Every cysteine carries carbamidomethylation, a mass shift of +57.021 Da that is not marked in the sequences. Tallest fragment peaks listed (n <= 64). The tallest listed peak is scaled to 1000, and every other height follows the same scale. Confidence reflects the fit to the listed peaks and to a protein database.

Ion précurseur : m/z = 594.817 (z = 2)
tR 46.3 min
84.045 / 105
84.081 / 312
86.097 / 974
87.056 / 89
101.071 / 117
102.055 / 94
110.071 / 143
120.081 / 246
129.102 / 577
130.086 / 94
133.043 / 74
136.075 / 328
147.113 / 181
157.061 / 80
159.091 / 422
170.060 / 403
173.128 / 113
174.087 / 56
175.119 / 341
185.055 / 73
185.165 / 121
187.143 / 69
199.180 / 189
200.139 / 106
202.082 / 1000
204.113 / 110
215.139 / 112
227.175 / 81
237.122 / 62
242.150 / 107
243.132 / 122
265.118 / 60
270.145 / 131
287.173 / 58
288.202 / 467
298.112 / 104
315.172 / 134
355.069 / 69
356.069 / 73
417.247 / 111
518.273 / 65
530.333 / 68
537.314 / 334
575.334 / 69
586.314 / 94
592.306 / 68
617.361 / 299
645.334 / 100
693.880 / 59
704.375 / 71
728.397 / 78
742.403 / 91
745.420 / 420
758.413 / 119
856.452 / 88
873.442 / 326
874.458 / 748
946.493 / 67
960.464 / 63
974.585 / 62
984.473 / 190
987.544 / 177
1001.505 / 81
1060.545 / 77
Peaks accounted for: y1 (175.119) | y2 (288.202) | y3 (417.247) | y4 (530.333) | y5 (617.361) | y6 (745.420) | y7 (874.458) | y8 (987.544) | b2 (202.082) | y6-17 (728.397) | y7-18 (856.452) | b2-17 (185.055) | a2 (174.087) | a3 (287.173) | int IE-28 (215.139) | int IE (243.132) | E-18 immonium (84.045) | L/I immonium (86.097) | N immonium (87.056) | Q immonium (101.071) | E immonium (102.055)
Likeliest peptide: SNIEQSIEIR, firm, 99%
Chemical formula: C49H85N15O19 | Calculated monoisotopic mass: 1187.6146 Da | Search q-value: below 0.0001 | Source protein: N-acetyl-D-glucosamine kinase (100122843, A0A7M7LJR5) | Protein's organism: Nasonia vitripennis | Precursor neutral mass: 1187.619 Da

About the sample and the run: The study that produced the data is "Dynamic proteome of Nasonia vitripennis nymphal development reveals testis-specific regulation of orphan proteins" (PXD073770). Sampled organism(s): Nasonia vitripennis. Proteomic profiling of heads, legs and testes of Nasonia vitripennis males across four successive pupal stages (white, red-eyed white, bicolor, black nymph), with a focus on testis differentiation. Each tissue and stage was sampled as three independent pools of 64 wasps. Digestion was done with trypsin. Source instrument: Q Exactive HF.